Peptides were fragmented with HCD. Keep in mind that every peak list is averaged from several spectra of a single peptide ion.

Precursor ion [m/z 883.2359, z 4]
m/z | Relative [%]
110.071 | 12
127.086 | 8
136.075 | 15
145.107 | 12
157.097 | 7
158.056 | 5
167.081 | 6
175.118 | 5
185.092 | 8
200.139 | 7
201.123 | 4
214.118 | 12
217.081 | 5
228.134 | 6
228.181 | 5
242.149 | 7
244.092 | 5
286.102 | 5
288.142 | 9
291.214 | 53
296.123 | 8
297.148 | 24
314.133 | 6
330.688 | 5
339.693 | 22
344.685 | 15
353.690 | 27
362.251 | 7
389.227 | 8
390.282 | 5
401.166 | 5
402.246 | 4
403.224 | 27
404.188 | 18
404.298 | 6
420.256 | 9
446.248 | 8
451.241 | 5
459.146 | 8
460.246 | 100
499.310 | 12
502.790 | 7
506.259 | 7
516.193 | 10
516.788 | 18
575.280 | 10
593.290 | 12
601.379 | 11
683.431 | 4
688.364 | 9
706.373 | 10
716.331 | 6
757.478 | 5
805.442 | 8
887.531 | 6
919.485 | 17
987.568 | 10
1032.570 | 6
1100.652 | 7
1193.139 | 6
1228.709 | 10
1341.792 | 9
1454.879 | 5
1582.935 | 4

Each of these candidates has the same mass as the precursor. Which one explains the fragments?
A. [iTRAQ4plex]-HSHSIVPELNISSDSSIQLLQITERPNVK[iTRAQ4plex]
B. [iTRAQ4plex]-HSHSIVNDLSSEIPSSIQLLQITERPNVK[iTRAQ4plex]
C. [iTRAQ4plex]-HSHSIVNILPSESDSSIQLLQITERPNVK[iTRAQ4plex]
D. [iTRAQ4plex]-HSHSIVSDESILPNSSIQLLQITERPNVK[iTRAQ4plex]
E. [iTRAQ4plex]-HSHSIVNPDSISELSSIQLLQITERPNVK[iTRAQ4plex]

C fits best.

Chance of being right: 0.99
Fragment annotation: 291.214 y1 | 390.282 y2 | 601.379 y4 | 757.478 y5 | 987.568 y7 | 1100.652 y8 | 1228.709 y9 | 1341.792 y10 | 1454.879 y11 | 1582.935 y12 | 1193.139 y20++ | 506.259 b3 | 593.290 b4 | 297.148 b4++ | 706.373 b5 | 353.690 b5++ | 805.442 b6 | 403.224 b6++ | 919.485 b7 | 460.246 b7++ | 1032.570 b8 | 516.788 b8++ | 575.280 b4-H2O | 288.142 b4-H2O++ | 688.364 b5-H2O | 344.685 b5-H2O++ | 451.241 b7-H2O++ | 157.097 int(PS-CO) | 167.081 int(PS-H2O) | 185.092 int(PS) | 200.139 int(NI-CO) | 201.123 int(SI) | 214.118 int(VN) | 217.081 int(SE) | 228.134 int(NI) | 242.149 int(IQ) | 296.123 int(PSE-H2O) | 314.133 int(PSE) | 401.166 int(PSES) | 516.193 int(PSESD) | 110.071 imm(H) | 145.107 tag ion